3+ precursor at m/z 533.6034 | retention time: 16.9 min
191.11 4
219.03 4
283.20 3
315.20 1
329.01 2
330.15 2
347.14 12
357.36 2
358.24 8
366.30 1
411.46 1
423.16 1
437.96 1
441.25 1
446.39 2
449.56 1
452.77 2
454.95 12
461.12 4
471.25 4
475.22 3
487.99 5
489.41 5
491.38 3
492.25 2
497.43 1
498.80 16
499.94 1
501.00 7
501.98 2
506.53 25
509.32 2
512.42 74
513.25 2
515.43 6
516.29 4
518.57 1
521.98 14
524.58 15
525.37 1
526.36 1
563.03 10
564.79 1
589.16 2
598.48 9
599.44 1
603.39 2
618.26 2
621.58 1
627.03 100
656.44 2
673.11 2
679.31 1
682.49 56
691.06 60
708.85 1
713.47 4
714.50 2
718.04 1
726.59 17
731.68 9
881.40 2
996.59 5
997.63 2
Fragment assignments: 191.11 -> a2+ | 219.03 -> b2+ | 347.14 -> b3+ | 358.24 -> y4+ | 461.12 -> y15+++ | 471.25 -> y5+ | 475.22 -> b5+ | 498.80 -> y11++ | 501.00 -> b11++ | 563.03 -> y12++ | 598.48 -> y13++ | 603.39 -> b6+ | 627.03 -> y14++ | 691.06 -> y15++ | 713.47 -> y8+ | 714.50 -> y8+ 13C | 726.59 -> y16++ | 996.59 -> y11+ | 997.63 -> y11+ 13C
Best match: M(ox)AQGAKPGEGGQLPGGK
Estimated probability: 99%
PTMs: oxidation on M1
Chemical formula: C66H111N21O23S
Precursor mass error: +0.1 ppm
Explained intensity: 50%
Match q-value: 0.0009
Precursor neutral mass: 1597.788 Da

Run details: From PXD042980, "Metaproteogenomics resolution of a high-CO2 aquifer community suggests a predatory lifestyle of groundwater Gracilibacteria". The sample: organism: groundwater microbial community; material: filtered groundwater biomass; setting: high-CO2 cold-water geyser groundwater; extract: SDS protein extract, in-gel tryptic digest. Enzyme used for proteolysis: trypsin. The instrument in this experiment was LTQ Orbitrap Elite; ions were fragmented by CID. Fragment masses are of low resolution, good to about 0.5 m/z.